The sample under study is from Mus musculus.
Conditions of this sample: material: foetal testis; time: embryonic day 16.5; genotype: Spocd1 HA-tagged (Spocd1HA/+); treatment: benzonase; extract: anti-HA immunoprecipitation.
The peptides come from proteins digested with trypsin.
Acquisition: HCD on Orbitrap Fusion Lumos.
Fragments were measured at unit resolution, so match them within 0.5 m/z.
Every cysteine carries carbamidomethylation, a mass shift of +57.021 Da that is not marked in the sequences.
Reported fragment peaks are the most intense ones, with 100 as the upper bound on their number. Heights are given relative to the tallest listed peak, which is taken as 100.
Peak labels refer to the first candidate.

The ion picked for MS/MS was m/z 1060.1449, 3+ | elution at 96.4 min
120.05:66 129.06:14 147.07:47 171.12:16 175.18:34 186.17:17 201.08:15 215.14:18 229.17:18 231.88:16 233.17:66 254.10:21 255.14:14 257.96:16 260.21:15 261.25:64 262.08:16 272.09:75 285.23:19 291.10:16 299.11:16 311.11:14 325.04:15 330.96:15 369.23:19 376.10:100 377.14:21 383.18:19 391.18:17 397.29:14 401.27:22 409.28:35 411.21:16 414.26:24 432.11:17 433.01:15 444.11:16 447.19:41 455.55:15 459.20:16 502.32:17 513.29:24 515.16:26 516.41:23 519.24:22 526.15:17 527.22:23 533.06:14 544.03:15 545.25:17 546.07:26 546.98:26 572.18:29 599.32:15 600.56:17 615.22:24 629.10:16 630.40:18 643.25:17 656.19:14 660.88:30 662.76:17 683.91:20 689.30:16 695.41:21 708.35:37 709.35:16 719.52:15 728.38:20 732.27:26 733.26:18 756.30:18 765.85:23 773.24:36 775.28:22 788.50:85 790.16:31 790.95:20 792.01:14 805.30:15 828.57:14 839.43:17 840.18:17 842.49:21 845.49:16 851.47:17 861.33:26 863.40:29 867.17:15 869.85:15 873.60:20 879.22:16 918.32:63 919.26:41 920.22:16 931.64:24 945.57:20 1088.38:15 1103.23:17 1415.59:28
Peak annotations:
120.05 immonium F
175.18 y1+
233.17 a2+
254.10 y2-H2O+
261.25 b2+
272.09 y2+
376.10 b3+
377.14 b3+ 13C
391.18 y3-H2O+
409.28 y3+
447.19 a4+
572.18 y4+
643.25 b6-NH3+
708.35 y12++
732.27 y5+
756.30 b7-NH3+
773.24 b7+ or y13++
861.33 y6+
918.32 y7+
919.26 y7+ 13C
1088.38 y9+
1103.23 y19++
1415.59 y12+
What it could be:
1. FLDVANLSNPCSSTQEPTEGLGECYHPR	very high, 98%
Modified residues: only the fixed ones; Precursor mass error: -0.1 ppm; Intensity explained: 37%; Backbone bonds with an ion: 12 of 27; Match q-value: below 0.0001; Protein: Zinc finger protein ZFPM2 (Zfpm2, Q8CCH7); Measured neutral mass: 3177.413 Da; Order taken from the database: F1-L2, V4-N9, P10-E16, P17-E19, G20-L21